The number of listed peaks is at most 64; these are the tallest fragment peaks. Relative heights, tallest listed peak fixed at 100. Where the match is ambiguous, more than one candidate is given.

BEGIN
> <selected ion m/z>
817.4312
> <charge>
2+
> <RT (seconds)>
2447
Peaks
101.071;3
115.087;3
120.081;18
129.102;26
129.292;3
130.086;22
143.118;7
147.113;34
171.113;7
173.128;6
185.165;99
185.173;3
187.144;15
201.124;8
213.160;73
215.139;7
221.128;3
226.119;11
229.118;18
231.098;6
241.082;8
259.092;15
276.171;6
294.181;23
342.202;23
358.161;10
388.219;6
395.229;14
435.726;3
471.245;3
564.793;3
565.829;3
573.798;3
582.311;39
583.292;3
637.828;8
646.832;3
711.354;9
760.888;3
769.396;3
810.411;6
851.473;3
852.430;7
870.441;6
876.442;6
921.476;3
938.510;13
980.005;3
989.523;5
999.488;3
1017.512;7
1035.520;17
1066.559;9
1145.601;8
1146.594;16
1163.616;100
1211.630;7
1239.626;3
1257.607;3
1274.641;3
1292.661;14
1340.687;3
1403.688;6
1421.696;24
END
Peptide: IVEEPQSNRSVTFK
Confidence: confident
Precursor mass error: +0.4 ppm
Bond coverage: 10 of 13
Residues the ladder does not order: N8-V11
What each peak is: {"y_10": 1163.616, "a_2": 185.165, "b_2": 213.160, "y_10²⁺": 582.311, "y_1": 147.113, "y_1-H2O": 129.102, "y_12": 1421.696, "y_2": 294.181, "b_3": 342.202, "y_1-NH3": 130.086, "int(VE)": 229.118, "Imm-F": 120.081, "b_9-H2O": 1035.520, "y_10-NH3": 1146.594, "int(EE)": 259.092, "y_3": 395.229, "y_11": 1292.661, "y_8": 938.510, "int(PQ)": 226.119, "int(VEE)": 358.161, "y_9": 1066.559, "y_12²⁺": 711.354, "int(VT)": 201.124, "y_11-H2O²⁺": 637.828, "y_10-H2O": 1145.601, "int(EE-H2O)": 241.082, "a_11": 1211.630, "int(VT-CO)": 173.128, "y_12-H2O": 1403.688, "y_2-H2O": 276.171, "int(EE-CO)": 231.098, "b_4": 471.245, "y_11-H2O": 1274.641, "y_11²⁺": 646.832, "y_13²⁺": 760.888, "b_11": 1239.626, "y_7": 851.473, "y_10-NH3²⁺": 573.798, "Imm-Q": 101.071, "y_8-NH3": 921.476, "int(PQSNR)": 583.292, "b_12": 1340.687}

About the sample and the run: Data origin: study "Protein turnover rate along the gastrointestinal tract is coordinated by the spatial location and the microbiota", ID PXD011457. Organism(s): Mus musculus. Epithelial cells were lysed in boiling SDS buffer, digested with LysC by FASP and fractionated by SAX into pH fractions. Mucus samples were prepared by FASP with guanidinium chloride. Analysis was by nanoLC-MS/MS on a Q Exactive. Method used for fragmentation: HCD.